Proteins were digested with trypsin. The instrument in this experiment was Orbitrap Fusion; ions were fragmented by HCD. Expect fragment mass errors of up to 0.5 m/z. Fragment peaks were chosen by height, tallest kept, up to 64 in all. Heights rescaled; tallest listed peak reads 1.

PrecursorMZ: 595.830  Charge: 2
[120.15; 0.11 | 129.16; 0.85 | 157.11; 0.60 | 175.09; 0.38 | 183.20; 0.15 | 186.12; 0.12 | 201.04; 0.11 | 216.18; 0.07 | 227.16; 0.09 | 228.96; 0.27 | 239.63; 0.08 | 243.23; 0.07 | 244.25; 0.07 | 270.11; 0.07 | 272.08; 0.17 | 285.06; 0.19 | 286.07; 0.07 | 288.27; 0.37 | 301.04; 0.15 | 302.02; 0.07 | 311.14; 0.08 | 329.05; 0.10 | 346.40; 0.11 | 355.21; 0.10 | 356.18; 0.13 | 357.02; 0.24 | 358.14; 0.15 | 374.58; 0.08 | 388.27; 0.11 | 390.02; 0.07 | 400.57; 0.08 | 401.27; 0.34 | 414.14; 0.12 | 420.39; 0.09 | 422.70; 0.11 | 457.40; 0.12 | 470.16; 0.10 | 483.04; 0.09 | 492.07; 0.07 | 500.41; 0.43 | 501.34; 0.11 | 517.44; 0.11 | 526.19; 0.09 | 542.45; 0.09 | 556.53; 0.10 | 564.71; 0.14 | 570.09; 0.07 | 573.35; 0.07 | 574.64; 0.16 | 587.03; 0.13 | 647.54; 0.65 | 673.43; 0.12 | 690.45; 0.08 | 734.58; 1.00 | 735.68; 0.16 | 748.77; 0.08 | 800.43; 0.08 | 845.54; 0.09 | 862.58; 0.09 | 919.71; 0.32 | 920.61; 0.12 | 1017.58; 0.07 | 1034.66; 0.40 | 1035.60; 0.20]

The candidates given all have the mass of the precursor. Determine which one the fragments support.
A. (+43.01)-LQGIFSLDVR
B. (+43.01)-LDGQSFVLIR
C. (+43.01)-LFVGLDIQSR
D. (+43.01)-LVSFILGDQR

Candidate B, (+43.01)-LDGQSFVLIR. Per candidate, the matched b and y ions number 5 for A, 14 for B, 6 for C and 4 for D.

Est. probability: 0.90
What each peak is:
- 120.15: Imm-F
- 129.16: a1
- 157.11: b1
- 175.09: y1
- 270.11: y2-H2O
- 272.08: b2
- 288.27: y2
- 301.04: a3
- 311.14: b3-H2O
- 329.05: b3
- 401.27: y3
- 457.40: b4
- 500.41: y4
- 501.34: y4 13C
- 526.19: b5-H2O
- 587.03: precursor-H2O++
- 647.54: y5
- 673.43: b6-H2O
- 734.58: y6
- 735.68: y6 13C
- 845.54: y7-NH3
- 862.58: y7
- 919.71: y8
- 920.61: y8 13C
- 1017.58: y9-NH3
- 1034.66: y9
- 1035.60: y9 13C